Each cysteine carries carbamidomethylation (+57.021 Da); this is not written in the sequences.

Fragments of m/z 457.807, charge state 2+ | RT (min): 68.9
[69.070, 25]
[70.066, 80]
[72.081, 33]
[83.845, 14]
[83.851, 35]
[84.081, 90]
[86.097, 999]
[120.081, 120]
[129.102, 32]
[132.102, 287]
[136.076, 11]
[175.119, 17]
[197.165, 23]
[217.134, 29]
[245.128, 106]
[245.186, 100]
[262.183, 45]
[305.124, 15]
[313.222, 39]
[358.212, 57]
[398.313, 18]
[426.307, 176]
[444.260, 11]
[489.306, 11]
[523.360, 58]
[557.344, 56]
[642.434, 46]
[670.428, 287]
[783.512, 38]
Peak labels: 70.066 imm(P), 84.081 imm(K-NH3), 86.097 imm(L/I), 120.081 imm(F), 132.102 y1, 217.134 internal PF-CO, 245.128 internal PF, 245.186 y2, 262.183 b5 2+, 313.222 b3, 358.212 internal IPF, 398.313 a4, 426.307 b4, 489.306 y4, 523.360 b5, 642.434 a6, 670.428 b6, 783.512 b7
Best candidate: KAIIPFIL (confidence 99%)
Modified residues: none
Molecular formula: C47H79N9O9
Calculated monoisotopic mass: 913.6001 Da
Matched intensity: 90%
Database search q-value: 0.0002

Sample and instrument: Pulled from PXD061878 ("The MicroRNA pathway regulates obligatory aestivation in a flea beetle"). Source organism: Psylliodes chrysocephalus. The study asks whether the microRNA pathway regulates obligatory summer dormancy (aestivation) in the cabbage stem flea beetle. Female adults fed dsRNA against Dicer-1 and Drosha, or control dsRNA against GFP, were sampled before aestivation (5 days) and during aestivation (15 days), with controls also at 30 days. Whole-body proteomes were compared by label-free quantification. Digested with trypsin. Fragmentation by HCD; spectra measured on Q Exactive.